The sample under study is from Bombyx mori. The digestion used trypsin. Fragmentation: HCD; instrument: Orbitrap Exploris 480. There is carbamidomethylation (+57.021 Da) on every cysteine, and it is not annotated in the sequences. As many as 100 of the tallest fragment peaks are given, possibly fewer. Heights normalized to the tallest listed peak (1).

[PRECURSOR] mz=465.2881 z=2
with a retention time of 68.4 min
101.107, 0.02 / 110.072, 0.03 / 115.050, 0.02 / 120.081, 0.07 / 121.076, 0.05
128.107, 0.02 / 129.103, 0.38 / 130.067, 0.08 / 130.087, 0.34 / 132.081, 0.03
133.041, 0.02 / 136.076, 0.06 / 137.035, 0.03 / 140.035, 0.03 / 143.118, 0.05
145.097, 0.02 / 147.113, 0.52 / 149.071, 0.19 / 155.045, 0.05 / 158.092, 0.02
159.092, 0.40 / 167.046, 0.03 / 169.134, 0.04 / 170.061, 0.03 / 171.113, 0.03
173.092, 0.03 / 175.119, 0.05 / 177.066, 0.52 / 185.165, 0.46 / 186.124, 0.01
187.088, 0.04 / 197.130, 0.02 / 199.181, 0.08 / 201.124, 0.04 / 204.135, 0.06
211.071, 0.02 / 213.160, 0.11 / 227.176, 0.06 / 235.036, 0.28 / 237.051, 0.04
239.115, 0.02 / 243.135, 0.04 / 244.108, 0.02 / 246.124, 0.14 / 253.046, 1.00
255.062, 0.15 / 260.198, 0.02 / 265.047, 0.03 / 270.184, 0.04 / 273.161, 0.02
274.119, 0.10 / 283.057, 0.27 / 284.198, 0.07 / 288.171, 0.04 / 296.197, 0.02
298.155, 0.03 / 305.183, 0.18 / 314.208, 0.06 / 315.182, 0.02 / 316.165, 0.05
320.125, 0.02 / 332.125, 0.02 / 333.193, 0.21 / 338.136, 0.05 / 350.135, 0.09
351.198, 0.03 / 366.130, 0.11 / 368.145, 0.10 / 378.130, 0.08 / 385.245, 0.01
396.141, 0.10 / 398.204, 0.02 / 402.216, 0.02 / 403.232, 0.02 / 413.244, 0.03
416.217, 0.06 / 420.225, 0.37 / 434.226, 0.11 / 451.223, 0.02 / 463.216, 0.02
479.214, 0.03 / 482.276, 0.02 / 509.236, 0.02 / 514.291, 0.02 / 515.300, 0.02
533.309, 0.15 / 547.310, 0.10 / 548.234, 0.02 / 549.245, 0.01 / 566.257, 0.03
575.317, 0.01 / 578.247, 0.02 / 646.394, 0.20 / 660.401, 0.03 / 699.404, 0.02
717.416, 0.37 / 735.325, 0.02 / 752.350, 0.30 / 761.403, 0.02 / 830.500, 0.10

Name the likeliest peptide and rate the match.
VLGLIETGK
Probability: 99%

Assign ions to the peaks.
101.11 -> imm(K), 129.10 -> y1-H2O, 130.09 -> y1-NH3, 147.11 -> y1, 185.17 -> a2, 186.12 -> y2-H2O, 204.14 -> y2, 213.16 -> b2, 270.18 -> b3, 284.20 -> internal LGL, 305.18 -> y3, 416.22 -> y4-H2O, 434.23 -> y4, 547.31 -> y5, 660.40 -> y6, 699.40 -> y7-H2O, 717.42 -> y7, 830.50 -> y8

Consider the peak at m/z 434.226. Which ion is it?
For m/z 434.226, the assignment is y4: the last 4 residues (ETGK), charge 1+.